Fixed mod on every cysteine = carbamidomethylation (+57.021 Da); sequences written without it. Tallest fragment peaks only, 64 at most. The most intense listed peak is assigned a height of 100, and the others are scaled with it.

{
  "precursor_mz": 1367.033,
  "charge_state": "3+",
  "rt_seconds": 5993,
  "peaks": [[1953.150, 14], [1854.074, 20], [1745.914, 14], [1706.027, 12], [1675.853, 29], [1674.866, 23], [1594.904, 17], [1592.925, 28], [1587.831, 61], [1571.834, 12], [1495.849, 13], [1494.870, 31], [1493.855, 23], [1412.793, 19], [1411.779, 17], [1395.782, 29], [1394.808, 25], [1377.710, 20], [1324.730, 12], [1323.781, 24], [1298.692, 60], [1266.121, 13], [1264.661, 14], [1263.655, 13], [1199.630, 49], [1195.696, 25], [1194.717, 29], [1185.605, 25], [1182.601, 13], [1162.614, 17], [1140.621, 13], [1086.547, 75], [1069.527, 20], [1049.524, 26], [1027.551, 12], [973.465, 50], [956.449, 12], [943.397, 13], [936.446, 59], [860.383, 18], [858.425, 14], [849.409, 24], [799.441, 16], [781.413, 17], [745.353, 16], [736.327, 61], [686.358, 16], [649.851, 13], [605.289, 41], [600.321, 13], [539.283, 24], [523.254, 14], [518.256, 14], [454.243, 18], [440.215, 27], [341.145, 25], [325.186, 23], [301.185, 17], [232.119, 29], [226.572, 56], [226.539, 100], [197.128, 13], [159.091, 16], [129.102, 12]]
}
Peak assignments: b9 at 1086.547 | y6 at 736.327 | y14 at 1587.831 | b11 at 1298.692 | y8 at 936.446 | b8 at 973.465 | b10 at 1199.630 | y5 at 605.289 | y9 at 1049.524 | y7 at 849.409 | b3 at 325.186 | y15 at 1674.866 | y12 at 1377.710 | b9-NH3 at 1069.527 | b12 isotope at 1412.793 | internal PVWA at 454.243 | b12 at 1411.779 | y10 at 1162.614 | internal PNLQEY at 745.353 | W immonium at 159.091 | y16 at 1745.914 | b7 at 858.425 | y11 isotope at 1264.661 | y4 at 518.256 | internal PV at 197.128 | b10-NH3 at 1182.601 | y11 at 1263.655 | y1-H2O at 129.102 | b8-NH3 at 956.449
First choice: IPNLQEYDLIVIGTPVWAGNCASPINTLLSIMSNEQK
Reliability: 99%
PTMs: only the fixed ones; Molecular formula: C182H292N46O57S2; Theoretical neutral mass: 4098.0806 Da; Matched intensity: 50%; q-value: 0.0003; From protein: NADPH-dependent FMN reductase (Ferpe_0622, H9UB58)

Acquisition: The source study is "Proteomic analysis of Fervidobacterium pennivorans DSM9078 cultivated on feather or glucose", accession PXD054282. Sample species: Fervidobacterium pennivorans DSM 9078. The sample: strain: DSM 9078; genome: CP003260. Enzymatic digestion was performed using trypsin. Instrument used: Orbitrap Exploris 480.